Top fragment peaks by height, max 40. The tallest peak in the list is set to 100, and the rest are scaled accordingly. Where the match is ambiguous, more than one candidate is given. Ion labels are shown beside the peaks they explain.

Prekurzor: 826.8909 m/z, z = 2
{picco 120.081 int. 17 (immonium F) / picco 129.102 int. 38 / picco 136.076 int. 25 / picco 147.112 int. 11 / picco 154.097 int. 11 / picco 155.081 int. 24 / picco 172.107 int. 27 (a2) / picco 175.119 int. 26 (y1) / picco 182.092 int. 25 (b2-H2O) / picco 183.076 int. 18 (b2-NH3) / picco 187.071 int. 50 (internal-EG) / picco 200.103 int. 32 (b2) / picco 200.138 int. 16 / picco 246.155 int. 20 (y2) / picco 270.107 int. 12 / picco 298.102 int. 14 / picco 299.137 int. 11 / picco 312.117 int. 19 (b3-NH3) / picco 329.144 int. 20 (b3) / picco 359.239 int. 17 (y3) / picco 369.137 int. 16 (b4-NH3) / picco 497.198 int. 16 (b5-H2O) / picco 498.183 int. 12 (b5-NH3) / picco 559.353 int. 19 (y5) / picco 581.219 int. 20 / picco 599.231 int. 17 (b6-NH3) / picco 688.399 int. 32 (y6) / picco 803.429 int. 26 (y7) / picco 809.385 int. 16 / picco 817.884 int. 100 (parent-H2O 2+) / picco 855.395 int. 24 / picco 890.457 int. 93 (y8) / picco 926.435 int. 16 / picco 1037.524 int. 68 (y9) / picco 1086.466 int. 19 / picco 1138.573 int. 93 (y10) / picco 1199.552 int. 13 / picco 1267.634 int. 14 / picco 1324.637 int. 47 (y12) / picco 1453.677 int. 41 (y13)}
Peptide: QAEGETFSDESLLAR
Match probability: 99%
Mods: none | Monoisotopic mass: 1651.7689 Da | Matched intensity: 75% | Bonds covered: 11 of 14 | Neutral mass: 1651.767 Da
Probable second peptide in the scan: YYQLC[Carbamidomethyl]APYYEQR, 2+, precursor 827.37. Ions: 855.395 -> y6, 926.435 -> y7, 1086.466 -> y8, 1199.552 -> y9

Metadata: The sample is from Nasonia vitripennis. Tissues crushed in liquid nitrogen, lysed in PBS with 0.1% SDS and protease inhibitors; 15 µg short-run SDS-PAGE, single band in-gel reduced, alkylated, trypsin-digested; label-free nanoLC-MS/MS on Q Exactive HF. The digesting enzyme was trypsin. Instrument used: Q Exactive HF.